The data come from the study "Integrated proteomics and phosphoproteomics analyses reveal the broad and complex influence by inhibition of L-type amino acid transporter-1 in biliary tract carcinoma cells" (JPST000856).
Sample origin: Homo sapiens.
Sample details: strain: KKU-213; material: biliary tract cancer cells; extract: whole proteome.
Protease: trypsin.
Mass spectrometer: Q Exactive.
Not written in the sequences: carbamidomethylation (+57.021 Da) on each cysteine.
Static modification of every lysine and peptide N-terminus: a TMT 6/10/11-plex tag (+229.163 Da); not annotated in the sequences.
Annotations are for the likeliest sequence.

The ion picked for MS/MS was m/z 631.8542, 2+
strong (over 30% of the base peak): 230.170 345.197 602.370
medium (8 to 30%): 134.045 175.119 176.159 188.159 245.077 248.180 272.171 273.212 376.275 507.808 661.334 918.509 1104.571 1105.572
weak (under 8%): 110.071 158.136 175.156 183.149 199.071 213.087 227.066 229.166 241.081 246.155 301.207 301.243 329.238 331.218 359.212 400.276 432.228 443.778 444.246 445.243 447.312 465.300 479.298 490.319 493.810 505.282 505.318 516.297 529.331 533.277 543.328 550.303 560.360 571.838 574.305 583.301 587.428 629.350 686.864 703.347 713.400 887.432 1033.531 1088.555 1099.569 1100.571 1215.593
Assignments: 230.170 -> cleaved tag, 345.197 -> b1, 376.275 -> y1, 432.228 -> b2, 505.282 -> a3, 505.318 -> y2, 533.277 -> b3, 602.370 -> y3, 661.334 -> b4, 713.400 -> y4-NH3, 887.432 -> b6, 918.509 -> y6
First choice: N(+0.98)STQPEK - 0.99
Mods: deamidation on N1 | Chemical formula: C48[13C]8H93N11[15N]2O19 | Monoisotopic mass: 1261.6920 Da | From protein: E3 ubiquitin-protein ligase RBBP6 (RBBP6, Q7Z6E9) | Residues: 1421-1427 | Taxon: Homo sapiens